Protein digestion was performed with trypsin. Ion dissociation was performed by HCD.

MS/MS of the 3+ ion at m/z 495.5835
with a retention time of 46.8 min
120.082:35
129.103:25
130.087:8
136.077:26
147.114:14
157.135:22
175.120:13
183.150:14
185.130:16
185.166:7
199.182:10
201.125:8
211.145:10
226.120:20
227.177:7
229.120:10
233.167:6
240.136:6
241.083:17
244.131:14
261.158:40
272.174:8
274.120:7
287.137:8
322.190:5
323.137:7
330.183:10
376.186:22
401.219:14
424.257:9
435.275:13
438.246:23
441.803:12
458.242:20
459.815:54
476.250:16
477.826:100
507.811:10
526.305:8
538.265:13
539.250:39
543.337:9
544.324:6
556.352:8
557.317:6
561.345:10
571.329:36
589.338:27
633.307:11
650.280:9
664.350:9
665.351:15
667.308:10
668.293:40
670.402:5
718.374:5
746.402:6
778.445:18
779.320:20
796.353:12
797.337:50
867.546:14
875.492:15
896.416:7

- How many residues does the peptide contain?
  Number of residues: 13.

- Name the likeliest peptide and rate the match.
  LALGSFVEEYN(deam)NK
Reliability: confident

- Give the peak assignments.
  120.082 immonium F | 129.103 y1-H2O | 130.087 y1-NH3 | 136.077 immonium Y | 147.114 y1 | 157.135 a2 | 185.130 b2 | 201.125 int(VE-CO) | 229.120 int(VE) | 244.131 y2-NH3 | 261.158 y2 | 376.186 y3 | 424.257 b5-H2O | 539.250 y4 | 561.345 a6 | 571.329 b6-H2O | 589.338 b6 | 650.280 y5-H2O | 668.293 y5 | 670.402 b7-H2O | 779.320 y6-H2O | 797.337 y6